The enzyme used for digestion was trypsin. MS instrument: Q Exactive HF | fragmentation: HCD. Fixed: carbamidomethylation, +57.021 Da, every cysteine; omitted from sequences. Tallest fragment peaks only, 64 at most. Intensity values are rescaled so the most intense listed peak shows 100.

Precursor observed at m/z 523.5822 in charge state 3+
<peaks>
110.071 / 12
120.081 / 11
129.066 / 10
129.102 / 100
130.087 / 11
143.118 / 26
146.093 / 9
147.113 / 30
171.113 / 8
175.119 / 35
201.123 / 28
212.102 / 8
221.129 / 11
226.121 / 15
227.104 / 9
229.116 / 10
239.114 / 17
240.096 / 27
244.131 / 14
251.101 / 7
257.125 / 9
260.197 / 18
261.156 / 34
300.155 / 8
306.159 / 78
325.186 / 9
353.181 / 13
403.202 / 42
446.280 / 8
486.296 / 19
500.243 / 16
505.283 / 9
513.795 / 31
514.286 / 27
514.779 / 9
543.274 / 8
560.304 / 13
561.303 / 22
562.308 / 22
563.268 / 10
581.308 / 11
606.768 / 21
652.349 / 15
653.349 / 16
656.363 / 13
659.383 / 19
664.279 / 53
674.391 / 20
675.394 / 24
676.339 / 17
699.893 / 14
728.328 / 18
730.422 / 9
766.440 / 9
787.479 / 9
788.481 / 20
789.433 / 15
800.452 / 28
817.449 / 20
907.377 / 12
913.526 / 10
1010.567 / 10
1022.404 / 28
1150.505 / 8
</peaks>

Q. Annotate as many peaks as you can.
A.
175.119	y1
306.159	y2
403.202	y6++
500.243	internal-DLRD
606.768	y9++
664.279	y10++
728.328	y11++

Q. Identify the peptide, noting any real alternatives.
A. LKDYEDLRDDMR (0.99)

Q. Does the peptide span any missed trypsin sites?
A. Missed sites: 2, after K2 and R8.

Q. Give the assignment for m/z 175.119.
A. Identity of m/z 175.119: y1 - the last residue (R), charge 1+.